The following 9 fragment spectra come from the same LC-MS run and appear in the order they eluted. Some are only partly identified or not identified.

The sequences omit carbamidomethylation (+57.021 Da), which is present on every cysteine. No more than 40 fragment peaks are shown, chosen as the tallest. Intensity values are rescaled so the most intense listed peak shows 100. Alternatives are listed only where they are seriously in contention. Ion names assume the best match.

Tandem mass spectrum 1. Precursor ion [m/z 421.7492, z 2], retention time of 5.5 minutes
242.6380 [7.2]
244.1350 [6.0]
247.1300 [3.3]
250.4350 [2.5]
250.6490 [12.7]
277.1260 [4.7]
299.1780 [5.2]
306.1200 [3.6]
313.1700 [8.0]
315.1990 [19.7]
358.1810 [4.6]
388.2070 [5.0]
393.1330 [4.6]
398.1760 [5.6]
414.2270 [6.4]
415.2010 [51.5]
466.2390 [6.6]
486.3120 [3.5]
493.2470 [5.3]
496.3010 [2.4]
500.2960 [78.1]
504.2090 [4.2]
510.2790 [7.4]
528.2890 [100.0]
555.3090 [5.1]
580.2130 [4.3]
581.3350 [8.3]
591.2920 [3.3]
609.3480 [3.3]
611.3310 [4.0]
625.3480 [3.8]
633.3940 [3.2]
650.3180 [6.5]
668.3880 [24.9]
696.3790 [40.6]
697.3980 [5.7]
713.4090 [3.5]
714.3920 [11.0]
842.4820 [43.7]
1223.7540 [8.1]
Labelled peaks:
b2	244.1350
b6²⁺	313.1700
y3	315.1990
b3	358.1810
b4-NH3	398.1760
b4	415.2010
b5-H2O	510.2790
b5	528.2890
b6	625.3480
b7	696.3790
p	842.4820
Best match: SRNGLPAK
Estimated confidence: medium, 80%
Other possibilities: something else, very low, 20%

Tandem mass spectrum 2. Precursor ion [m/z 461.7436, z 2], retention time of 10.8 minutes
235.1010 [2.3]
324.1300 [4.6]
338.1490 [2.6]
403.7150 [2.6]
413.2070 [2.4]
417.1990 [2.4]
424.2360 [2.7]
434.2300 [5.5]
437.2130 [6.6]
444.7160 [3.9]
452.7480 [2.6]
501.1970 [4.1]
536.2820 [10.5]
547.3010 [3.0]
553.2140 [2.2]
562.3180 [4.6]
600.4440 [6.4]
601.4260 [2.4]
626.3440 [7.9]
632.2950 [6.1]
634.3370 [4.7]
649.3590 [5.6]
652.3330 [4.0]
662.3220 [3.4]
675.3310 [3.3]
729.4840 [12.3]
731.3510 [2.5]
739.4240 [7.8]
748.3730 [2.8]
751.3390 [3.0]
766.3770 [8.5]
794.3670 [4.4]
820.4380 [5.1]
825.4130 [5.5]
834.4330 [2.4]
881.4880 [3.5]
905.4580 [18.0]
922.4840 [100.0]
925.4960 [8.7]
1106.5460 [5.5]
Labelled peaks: no assignments
Best match: no reliable match

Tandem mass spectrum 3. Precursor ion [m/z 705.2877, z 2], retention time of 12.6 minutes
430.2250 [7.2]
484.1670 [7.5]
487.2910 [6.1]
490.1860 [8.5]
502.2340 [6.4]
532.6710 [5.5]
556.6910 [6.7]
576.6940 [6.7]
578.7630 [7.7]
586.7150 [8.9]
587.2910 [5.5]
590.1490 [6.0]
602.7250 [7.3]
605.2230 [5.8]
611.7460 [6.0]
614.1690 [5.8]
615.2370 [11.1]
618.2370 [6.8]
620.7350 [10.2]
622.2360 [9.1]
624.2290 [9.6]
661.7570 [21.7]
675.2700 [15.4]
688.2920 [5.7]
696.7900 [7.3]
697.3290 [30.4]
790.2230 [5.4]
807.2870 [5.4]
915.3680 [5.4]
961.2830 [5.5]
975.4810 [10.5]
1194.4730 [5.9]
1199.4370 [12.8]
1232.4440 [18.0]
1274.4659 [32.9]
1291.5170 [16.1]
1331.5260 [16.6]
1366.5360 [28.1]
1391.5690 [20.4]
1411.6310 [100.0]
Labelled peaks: no assignments
Best match: no reliable match

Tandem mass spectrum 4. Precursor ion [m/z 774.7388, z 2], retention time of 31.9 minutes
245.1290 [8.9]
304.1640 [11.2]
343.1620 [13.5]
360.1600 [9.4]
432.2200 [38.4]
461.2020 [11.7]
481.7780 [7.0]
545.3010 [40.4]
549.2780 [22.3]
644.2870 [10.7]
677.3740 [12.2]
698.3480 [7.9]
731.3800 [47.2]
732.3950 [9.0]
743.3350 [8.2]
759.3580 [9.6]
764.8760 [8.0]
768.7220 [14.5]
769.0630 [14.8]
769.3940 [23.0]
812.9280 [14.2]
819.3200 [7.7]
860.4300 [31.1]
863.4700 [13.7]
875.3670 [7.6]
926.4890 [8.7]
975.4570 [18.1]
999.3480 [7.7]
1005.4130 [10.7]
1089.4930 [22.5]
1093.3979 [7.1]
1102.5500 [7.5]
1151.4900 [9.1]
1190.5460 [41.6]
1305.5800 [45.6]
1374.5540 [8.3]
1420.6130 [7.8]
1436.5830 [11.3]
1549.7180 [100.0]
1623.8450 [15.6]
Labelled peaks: no assignments
Best match: no reliable match
A peptide near this m/z would explain some peaks: IMDTNDEWIQER [z=2] - y2 304.1640, b3 360.1600, y3 432.2200, y4 545.3010, y5 731.3800, b7 819.3200, y6 860.4300, y7 975.4570, y8 1089.4930, y9 1190.5460

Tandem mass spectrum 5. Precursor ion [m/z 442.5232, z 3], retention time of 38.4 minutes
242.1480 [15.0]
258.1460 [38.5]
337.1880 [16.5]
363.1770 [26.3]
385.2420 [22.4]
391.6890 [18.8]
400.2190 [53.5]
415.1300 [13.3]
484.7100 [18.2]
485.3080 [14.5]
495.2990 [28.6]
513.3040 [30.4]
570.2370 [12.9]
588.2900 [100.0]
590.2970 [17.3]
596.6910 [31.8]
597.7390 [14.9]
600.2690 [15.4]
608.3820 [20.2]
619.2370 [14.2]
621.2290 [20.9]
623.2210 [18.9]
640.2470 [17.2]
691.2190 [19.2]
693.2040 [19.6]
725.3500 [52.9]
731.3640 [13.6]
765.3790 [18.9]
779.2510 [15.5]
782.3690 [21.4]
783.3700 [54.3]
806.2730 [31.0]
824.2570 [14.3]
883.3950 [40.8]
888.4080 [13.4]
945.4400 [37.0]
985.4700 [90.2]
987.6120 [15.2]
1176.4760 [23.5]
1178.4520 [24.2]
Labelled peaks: no assignments
Best match: not identified

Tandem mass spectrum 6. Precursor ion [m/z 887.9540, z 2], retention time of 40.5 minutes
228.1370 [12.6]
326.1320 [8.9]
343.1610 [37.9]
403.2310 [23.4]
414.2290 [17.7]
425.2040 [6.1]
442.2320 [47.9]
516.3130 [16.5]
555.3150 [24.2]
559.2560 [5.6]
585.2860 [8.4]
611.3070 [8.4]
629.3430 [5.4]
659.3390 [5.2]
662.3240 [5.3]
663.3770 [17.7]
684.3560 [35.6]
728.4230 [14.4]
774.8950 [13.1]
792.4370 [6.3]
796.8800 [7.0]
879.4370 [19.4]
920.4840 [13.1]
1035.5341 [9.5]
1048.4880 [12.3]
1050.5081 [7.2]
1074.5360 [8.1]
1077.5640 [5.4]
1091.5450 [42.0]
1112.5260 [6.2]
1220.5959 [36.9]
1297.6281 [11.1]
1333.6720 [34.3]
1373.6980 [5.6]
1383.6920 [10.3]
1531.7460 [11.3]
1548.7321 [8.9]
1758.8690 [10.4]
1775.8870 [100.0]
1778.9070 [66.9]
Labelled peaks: no assignments
Best match: unassigned

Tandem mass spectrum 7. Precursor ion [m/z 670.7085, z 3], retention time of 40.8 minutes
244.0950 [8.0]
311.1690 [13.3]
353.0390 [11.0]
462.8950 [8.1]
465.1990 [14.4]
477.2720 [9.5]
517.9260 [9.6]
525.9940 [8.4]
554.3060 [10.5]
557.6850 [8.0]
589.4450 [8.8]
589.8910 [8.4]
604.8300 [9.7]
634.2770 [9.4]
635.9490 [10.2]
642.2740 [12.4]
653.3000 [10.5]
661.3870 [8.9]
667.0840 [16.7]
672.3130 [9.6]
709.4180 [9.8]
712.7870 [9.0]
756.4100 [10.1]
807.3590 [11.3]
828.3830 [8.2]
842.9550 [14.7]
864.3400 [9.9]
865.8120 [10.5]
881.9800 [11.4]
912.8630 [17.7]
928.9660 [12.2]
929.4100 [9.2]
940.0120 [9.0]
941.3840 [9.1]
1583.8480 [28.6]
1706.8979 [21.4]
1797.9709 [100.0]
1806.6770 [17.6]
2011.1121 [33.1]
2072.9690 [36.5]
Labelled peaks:
internal NPV	311.1690
y15²⁺	842.9550
b16²⁺	881.9800
y17-H2O²⁺	940.0120
y14	1583.8480
y16	1797.9709
Best match: IVLTGNPVRQDLIDIDTK
Estimated confidence: very low, 30%
Other possibilities: something else, medium, 70%

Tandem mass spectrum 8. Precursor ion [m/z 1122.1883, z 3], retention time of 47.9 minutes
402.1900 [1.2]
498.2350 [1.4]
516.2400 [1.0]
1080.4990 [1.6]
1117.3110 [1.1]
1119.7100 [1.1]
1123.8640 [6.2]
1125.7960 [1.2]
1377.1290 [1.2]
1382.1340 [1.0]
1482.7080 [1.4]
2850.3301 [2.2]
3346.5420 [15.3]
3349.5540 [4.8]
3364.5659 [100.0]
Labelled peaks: no assignments
Best match: no peptide assigned

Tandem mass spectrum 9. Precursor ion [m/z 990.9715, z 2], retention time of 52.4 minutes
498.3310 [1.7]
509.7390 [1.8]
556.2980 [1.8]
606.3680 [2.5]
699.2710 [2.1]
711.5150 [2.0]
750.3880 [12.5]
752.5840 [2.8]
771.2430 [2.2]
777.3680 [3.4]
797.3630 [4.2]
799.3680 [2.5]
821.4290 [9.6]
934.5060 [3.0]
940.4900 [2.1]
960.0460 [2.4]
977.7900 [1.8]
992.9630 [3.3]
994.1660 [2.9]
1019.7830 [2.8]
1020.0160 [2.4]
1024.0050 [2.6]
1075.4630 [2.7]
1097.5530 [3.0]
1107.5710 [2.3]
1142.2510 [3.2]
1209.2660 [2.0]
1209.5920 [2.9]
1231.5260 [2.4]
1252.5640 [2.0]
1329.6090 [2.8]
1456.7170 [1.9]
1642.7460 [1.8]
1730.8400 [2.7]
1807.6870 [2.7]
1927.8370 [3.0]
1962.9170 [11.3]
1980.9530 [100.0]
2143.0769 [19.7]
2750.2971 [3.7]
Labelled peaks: no assignments
Best match: unknown

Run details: Sample source (organism): Flavobacterium johnsoniae. Cleaved with trypsin. Instrument used: timsTOF Pro.